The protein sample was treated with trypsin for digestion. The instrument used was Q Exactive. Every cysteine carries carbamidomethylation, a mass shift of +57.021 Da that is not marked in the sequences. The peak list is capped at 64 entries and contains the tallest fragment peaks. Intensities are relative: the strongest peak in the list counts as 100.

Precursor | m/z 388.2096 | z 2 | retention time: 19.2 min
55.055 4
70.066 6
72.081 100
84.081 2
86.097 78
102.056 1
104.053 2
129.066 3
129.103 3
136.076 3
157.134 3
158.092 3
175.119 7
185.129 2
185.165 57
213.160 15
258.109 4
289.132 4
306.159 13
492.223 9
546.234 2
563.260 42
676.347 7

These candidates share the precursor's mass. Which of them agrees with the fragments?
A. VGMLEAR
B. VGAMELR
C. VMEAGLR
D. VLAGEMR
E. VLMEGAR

The answer is D, VLAGEMR.

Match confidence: very high, 99%
Assigned peaks:
* 175.119 = y1+
* 306.159 = y2+
* 492.223 = y4+
* 563.260 = y5+
* 676.347 = y6+
* 213.160 = b2+
* 158.092 = y1-NH3+
* 289.132 = y2-NH3+
* 546.234 = y5-NH3+
* 185.165 = a2+
* 129.066 = internal-AG
* 157.134 = internal-LA-CO
* 185.129 = internal-LA
* 258.109 = internal-AGE
* 72.081 = imm. V
* 86.097 = imm. L/I
* 102.056 = imm. E
* 104.053 = imm. M